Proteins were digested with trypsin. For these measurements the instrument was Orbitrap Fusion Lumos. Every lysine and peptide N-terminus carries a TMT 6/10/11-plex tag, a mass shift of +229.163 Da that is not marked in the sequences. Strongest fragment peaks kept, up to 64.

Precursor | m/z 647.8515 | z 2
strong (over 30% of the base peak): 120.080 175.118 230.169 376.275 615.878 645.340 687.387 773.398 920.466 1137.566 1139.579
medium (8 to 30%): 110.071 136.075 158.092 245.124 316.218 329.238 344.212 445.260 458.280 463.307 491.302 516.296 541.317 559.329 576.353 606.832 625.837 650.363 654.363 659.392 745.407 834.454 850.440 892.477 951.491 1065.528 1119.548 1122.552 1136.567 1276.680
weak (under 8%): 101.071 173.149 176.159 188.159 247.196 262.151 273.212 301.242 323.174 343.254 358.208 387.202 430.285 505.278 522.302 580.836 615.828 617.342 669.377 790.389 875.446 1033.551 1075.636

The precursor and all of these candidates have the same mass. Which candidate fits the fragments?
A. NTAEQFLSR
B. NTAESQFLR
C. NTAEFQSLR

Option A.

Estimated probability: 0.99
Peak annotations:
ion	m/z
y1	175.118
y2	262.151
y4	522.302
y5	650.363
y7	850.440
y8	951.491
b1	344.212
b2	445.260
b3	516.296
b4	645.340
b5	773.398
b6	920.466
b7	1033.551
y1-17	158.092
y2-17	245.124
y3-17	358.208
y4-17	505.278
a1	316.218
a4	617.342
a5	745.407
a6	892.477
imm Q	101.071
imm F	120.080
cleaved tag	230.169